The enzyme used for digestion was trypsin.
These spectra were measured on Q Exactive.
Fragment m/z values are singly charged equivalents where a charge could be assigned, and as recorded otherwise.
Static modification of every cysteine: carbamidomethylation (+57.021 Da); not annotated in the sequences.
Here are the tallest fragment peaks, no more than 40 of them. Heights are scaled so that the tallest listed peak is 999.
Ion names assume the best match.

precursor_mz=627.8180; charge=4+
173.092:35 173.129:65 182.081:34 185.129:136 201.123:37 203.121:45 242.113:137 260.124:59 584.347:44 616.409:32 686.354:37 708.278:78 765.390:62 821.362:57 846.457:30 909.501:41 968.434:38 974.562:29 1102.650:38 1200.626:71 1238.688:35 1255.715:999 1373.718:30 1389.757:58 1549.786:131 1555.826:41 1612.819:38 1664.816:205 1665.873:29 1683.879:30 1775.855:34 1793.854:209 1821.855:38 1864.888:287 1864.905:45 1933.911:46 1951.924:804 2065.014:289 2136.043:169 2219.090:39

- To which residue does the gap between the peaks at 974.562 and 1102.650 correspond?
  The difference is 128.088, which corresponds to lysine (K), residue mass 128.095.

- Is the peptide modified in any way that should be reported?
  No, nothing to report.

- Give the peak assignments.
  y6 616.41 | y8 +DD 846.46 | y9 +K 974.56 | y10 +K 1102.65 | y13 +SAE 1389.76 | y14 +C 1549.79 | y15 +D 1664.82 | y16 +E 1793.85 | y17 +A 1864.89 | y18 +S 1951.92 | y19 +L 2065.01 | y20 +A 2136.04 | b2 +LA 185.13 | y16-H2O 1775.86 | y18-H2O 1933.91 | y21-H2O 2219.09 | TA internal 173.09 | LS-CO internal 173.13 | LS internal 201.12 | AST-H2O internal 242.11 | AST internal 260.12

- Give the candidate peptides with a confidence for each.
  {"LASTALSAEDCSAEKKDDVASLVK": "99%"}

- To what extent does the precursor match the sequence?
  Theory gives m/z 627.8179; the error is then +0.2 ppm.

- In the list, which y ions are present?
  y6, y8, y9, y10, y13, y14, y15, y16, y17, y18, y19 and y20.

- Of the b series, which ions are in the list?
  b2.

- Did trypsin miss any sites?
  Count: 2. Location: after K15 and K16.